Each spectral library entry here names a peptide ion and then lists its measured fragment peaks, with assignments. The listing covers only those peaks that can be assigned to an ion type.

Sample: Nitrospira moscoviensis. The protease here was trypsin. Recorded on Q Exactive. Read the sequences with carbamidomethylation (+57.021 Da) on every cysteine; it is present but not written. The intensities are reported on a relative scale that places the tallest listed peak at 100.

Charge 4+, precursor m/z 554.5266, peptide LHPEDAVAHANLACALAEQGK
(157.132 5.7) <LA-CO internal>; (185.127 6.2) <LA internal>; (186.086 3.8) <AN internal>; (204.133 11.7) <y2>; (209.102 7.4) <AH internal>
(223.155 18.8) <a2>; (251.149 100.0) <b2>; (314.179 8.4) <y6-H2O++>; (315.165 15.2) <y3-NH3>; (332.191 11.4) <y3>
(443.225 11.5) <y4-H2O>; (461.235 10.7) <y4>; (532.269 42.0) <y5>; (578.278 21.3) <b11++>; (634.822 11.6) <b12++>
(645.360 12.7) <y6>; (670.339 9.7) <b13++>; (716.396 9.3) <y7>; (876.414 4.7) <y8>
Conf.: 99%